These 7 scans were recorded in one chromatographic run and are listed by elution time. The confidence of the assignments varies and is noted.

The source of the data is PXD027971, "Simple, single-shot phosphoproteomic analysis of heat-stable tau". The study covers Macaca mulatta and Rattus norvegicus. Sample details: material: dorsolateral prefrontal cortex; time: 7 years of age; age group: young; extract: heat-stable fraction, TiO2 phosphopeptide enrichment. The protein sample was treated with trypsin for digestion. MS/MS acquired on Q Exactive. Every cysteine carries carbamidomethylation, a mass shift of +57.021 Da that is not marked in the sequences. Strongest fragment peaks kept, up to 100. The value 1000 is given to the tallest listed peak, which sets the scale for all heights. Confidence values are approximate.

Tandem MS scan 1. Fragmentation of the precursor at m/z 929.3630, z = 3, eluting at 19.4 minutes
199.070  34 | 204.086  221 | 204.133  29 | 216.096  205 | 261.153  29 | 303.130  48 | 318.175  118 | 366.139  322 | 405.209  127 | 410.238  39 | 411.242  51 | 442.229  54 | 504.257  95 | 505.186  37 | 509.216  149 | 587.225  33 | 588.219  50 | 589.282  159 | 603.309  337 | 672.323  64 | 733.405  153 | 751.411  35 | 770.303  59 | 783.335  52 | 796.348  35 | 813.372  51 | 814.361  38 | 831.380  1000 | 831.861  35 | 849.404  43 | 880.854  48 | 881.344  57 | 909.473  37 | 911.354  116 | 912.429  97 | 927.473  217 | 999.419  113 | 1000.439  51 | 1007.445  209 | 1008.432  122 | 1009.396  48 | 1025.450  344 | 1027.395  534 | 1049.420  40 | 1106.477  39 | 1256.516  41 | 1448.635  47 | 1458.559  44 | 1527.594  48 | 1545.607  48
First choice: RSS[Phospho]NPPARSQSS[Phospho]DTEQQS[Phospho]PTSGGGK 10%; alternatively RS[Phospho]SNPPARSQSS[Phospho]DTEQQS[Phospho]PTSGGGK 5%; alternatively RS[Phospho]S[Phospho]NPPARSQSSDTEQQS[Phospho]PTSGGGK 5%; alternatively RSSNPPARS[Phospho]QSS[Phospho]DTEQQS[Phospho]PTSGGGK 5%
Precursor neutral mass: 2785.067 Da
Annotated peaks under the best match:
m/z 603.309: y7
m/z 405.209: y5
m/z 318.175: y4
m/z 672.323: y8-H3PO4
m/z 770.303: y8
m/z 881.344: y9-NH3
m/z 1527.594: y15-H3PO4
m/z 1009.396: y10-NH3
m/z 1256.516: y12
m/z 204.133: y2
m/z 261.153: y3

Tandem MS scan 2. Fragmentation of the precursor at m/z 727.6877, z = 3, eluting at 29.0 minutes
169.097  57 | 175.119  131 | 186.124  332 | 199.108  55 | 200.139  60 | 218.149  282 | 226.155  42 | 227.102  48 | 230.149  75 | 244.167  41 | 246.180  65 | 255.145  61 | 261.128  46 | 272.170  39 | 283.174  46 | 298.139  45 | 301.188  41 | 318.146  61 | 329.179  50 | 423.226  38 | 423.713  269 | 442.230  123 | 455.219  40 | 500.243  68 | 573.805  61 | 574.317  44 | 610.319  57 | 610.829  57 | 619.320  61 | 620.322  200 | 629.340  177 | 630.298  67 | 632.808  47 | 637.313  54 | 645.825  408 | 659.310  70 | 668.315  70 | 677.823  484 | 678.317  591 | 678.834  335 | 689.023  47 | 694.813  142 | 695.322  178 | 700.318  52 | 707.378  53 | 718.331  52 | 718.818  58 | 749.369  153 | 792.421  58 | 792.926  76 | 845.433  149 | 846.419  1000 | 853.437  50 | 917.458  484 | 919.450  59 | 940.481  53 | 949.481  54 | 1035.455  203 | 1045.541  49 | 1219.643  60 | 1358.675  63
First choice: GKS[Phospho]ASSPKPDTKAPQ[Deamidated]ATTEAK 85%
Modified residues: phosphorylation on S3 and deamidation on Q15
Molecular formula: C88H150N25O37P
Bonds covered: 10 of 20
Organism: Macaca mulatta
Precursor neutral mass: 2180.041 Da
Annotated peaks:
m/z 846.419: y8
m/z 917.458: y9
m/z 186.124: b2
m/z 218.149: y2
m/z 423.713: y8²⁺
m/z 1035.455: b10
m/z 620.322: y6
m/z 749.369: y7
m/z 442.230: int KPDT
m/z 792.926: y15²⁺+i
m/z 230.149: int TK
m/z 659.310: b13-H2O²⁺
m/z 668.315: b13²⁺
m/z 500.243: b6-H3PO4
m/z 1358.675: y13
m/z 573.805: y11²⁺
m/z 619.320: b13-H3PO4²⁺
m/z 255.145: b3-H3PO4
m/z 200.139: y2-H2O
m/z 792.421: y15²⁺
m/z 610.319: int PDTKAP
m/z 169.097: b2-NH3
m/z 199.108: int PQ[Deamidated]-CO
m/z 949.481: y19-H3PO4²⁺
m/z 329.179: y3-H2O
m/z 1045.541: y10
m/z 227.102: int PQ[Deamidated]
m/z 632.808: b12²⁺
m/z 283.174: int TKA-H2O
m/z 298.139: int APQ[Deamidated]
m/z 226.155: int PK
m/z 301.188: int TKA

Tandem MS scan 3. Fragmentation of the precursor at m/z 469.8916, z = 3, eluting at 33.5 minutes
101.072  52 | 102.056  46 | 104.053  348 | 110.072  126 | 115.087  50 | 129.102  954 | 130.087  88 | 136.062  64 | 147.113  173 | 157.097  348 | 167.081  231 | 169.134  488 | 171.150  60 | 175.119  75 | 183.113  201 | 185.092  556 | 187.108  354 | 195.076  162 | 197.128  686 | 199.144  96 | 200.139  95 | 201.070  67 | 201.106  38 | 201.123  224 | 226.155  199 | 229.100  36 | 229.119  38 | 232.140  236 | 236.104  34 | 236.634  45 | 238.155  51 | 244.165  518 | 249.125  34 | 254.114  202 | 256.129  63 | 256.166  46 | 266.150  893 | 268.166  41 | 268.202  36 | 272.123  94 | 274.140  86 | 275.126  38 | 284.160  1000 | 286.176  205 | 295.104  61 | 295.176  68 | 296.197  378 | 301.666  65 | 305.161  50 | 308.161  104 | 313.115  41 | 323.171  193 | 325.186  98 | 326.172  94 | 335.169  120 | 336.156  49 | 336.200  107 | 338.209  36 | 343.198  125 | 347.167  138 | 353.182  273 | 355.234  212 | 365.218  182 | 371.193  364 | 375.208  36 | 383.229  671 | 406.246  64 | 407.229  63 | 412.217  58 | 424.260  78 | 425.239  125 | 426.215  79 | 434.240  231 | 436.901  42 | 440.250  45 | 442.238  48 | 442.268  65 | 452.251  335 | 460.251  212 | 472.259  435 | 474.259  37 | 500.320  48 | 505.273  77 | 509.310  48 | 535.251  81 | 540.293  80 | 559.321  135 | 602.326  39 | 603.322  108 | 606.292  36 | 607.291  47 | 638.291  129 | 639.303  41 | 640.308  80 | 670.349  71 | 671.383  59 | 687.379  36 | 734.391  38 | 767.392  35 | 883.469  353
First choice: MS[Phospho]PKPDAKPMPK picked at isotope +1 99%
Modified residues: phosphorylation on S2
Molecular formula: C58H100N15O19PS2
Bonds covered: 6 of 11
Precursor neutral mass: 1406.653 Da (M+1 peak)
Annotated peaks:
m/z 129.102: y1-H2O
m/z 244.165: y2
m/z 472.259: y4
m/z 883.469: y8
m/z 104.053: M immonium
m/z 226.155: y2-H2O
m/z 147.113: y1
m/z 638.291: b6-H3PO4
m/z 336.200: y6²⁺
m/z 130.087: y1-NH3
m/z 426.215: b4-H3PO4
m/z 201.070: b2-H3PO4
m/z 671.383: y6
m/z 442.238: y8²⁺
m/z 236.634: y4²⁺
m/z 436.901: parent-H3PO4³⁺
m/z 375.208: y3

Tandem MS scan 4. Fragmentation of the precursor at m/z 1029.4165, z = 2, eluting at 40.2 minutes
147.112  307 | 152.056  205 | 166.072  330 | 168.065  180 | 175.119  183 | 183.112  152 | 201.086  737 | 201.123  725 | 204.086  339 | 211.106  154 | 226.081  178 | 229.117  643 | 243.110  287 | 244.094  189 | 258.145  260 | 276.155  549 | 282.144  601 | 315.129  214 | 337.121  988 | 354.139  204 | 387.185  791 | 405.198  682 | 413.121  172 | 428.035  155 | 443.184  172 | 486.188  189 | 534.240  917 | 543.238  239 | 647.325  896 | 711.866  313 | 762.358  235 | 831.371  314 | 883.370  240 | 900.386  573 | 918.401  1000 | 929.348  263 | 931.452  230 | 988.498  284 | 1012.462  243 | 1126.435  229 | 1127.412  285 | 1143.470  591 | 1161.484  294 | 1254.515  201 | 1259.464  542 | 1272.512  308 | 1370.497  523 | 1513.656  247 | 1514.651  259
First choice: EVAENQQN[Deamidated]QSS[Phospho]DLEEEK 85%
Modified residues: deamidation on N8 and phosphorylation on S11
Molecular formula: C78H125N22O41P
Bonds covered: 10 of 16
Precursor neutral mass: 2056.818 Da
Annotated peaks:
m/z 918.401: y8-H3PO4
m/z 534.240: y4
m/z 647.325: y5
m/z 387.185: y3-H2O
m/z 201.086: int AE
m/z 201.123: a2
m/z 405.198: y3
m/z 229.117: b2
m/z 282.144: b3-H2O
m/z 276.155: y2
m/z 1259.464: y10
m/z 1370.497: y11-NH3
m/z 831.371: y7-H3PO4
m/z 147.112: y1
m/z 1161.484: y10-H3PO4
m/z 243.110: int NQ
m/z 1127.412: y9-NH3
m/z 929.348: y7
m/z 258.145: y2-H2O
m/z 543.238: b5
m/z 762.358: y6
m/z 1126.435: y9-H2O
m/z 315.129: int AEN
m/z 244.094: int EN
m/z 226.081: int EN-H2O
m/z 443.184: int AENQ
m/z 211.106: b2-H2O

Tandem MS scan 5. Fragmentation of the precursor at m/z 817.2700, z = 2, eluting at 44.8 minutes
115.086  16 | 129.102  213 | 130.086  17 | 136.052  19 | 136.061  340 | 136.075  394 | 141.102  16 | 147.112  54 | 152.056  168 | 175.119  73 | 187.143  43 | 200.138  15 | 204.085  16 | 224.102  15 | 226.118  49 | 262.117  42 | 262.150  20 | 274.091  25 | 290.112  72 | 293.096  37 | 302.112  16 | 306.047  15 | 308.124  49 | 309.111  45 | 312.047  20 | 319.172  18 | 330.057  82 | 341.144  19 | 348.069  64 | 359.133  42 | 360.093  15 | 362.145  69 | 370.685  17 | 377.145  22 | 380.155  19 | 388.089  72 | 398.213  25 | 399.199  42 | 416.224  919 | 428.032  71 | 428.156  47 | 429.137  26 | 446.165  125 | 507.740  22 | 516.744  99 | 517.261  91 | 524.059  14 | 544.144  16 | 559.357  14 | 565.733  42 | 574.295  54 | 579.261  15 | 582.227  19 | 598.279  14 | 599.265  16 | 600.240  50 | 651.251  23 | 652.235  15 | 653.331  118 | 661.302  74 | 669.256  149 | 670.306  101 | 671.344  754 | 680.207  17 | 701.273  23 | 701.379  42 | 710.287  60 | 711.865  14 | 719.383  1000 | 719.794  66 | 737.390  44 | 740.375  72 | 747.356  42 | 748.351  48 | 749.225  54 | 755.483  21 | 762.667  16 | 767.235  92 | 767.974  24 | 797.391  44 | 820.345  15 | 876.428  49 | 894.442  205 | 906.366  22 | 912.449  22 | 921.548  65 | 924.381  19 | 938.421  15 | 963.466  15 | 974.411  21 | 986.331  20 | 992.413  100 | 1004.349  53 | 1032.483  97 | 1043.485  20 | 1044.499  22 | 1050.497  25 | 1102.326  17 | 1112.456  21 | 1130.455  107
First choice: SGYS[Phospho]S[Phospho]PGS[Phospho]PGTPGSR 80%; alternatively S[Phospho]GYSS[Phospho]PGS[Phospho]PGTPGSR 15%
Precursor neutral mass: 1632.525 Da
Annotated peaks under the best match:
m/z 416.224: y4
m/z 671.344: y7
m/z 136.075: Y immonium
m/z 894.442: y10-H3PO4
m/z 653.331: y7-H2O
m/z 992.413: y10
m/z 175.119: y1
m/z 388.089: int GYS[Phospho]
m/z 740.375: y8-H3PO4
m/z 290.112: b3-H2O
m/z 574.295: y6
m/z 308.124: b3
m/z 797.391: y9-H3PO4
m/z 399.199: y4-NH3
m/z 398.213: y4-H2O
m/z 377.145: b4-H3PO4
m/z 974.411: y10-H2O
m/z 262.150: y2
m/z 319.172: y3
m/z 370.685: y8-H3PO4²⁺
m/z 544.144: b5-H3PO4

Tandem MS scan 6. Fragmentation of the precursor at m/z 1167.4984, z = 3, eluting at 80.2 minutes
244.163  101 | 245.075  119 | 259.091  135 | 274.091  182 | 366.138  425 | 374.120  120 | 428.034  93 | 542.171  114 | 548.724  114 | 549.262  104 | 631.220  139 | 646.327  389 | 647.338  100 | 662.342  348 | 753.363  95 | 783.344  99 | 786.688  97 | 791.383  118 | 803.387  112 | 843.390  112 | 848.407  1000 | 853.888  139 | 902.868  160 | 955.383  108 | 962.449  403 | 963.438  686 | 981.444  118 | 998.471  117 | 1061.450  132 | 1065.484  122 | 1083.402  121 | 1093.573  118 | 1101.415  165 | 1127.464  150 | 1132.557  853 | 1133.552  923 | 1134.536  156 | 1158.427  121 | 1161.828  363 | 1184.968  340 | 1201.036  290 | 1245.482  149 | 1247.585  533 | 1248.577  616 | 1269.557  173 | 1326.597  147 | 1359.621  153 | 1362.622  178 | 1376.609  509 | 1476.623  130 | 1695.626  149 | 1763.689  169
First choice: EDEEGAFGEHGSQGTYSNTKEN[Deamidated]GINGELTSADR 85%
Modified residues: deamidation on N22
Molecular formula: C142H214N42O62
Bonds covered: 15 of 32
Precursor neutral mass: 3499.473 Da
Annotated peaks:
m/z 848.407: y8
m/z 1133.552: y11+i
m/z 1132.557: y11
m/z 1247.585: y12
m/z 1376.609: y13
m/z 962.449: y9
m/z 1161.828: parent-NH3³⁺
m/z 662.342: y6
m/z 1184.968: b22²⁺
m/z 1763.689: b17-H2O
m/z 1101.415: b10
m/z 1359.621: y13-NH3
m/z 1127.464: b21²⁺
m/z 1245.482: b12
m/z 631.220: b6
m/z 259.091: int EE
m/z 1476.623: b28²⁺
m/z 1158.427: b11
m/z 1083.402: b10-H2O
m/z 374.120: b3
m/z 245.075: b2
m/z 791.383: y7
m/z 542.171: b5-H2O
m/z 803.387: y15²⁺
m/z 549.262: y5

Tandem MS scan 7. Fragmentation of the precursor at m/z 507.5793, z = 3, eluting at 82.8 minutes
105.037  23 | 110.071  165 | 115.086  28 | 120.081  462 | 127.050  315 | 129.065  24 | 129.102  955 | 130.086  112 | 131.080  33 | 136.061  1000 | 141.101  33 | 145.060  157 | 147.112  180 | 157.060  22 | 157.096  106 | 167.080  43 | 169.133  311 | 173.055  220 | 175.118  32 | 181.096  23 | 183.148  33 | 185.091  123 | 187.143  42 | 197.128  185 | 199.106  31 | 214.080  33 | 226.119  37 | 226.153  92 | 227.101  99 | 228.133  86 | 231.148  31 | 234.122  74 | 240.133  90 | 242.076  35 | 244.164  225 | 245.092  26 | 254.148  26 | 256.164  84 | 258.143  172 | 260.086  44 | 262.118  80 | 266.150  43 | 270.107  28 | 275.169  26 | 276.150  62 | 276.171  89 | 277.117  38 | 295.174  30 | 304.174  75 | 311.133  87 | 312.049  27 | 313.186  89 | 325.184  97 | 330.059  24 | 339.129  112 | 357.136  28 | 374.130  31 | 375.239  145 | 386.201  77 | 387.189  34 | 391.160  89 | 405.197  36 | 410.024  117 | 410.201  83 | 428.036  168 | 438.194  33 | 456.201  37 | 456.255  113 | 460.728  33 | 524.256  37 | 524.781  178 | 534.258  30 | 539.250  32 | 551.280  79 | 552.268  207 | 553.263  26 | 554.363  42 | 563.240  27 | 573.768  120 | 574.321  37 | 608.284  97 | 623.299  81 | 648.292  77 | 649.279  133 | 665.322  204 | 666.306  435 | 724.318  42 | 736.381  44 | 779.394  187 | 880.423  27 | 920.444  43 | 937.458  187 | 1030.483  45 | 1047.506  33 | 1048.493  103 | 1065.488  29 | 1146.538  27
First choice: GDSPVQGTINFEQ[Deamidated]K 75%; alternatively GDSPVQGTIN[Deamidated]FEQK 20%
Organism: Macaca mulatta
Precursor neutral mass: 1519.716 Da
Annotated peaks under the best match:
m/z 129.102: y1-H2O
m/z 120.081: F immonium
m/z 666.306: y5
m/z 173.055: b2
m/z 552.268: y4
m/z 937.458: y8
m/z 779.394: y6
m/z 147.112: y1
m/z 258.143: y2-H2O
m/z 145.060: a2
m/z 649.279: y5-NH3
m/z 130.086: y1-NH3
m/z 339.129: b4-H2O
m/z 1048.493: y9-NH3
m/z 325.184: int PVQ
m/z 391.160: int NFE
m/z 386.201: int VQGT
m/z 648.292: y5-H2O
m/z 260.086: b3
m/z 724.318: b8-H2O
m/z 524.256: y9-H2O²⁺
m/z 405.197: y3
m/z 242.076: b3-H2O
m/z 387.189: y3-H2O
m/z 1047.506: y9-H2O
m/z 438.194: b5-H2O
m/z 534.258: y4-H2O
m/z 357.136: b4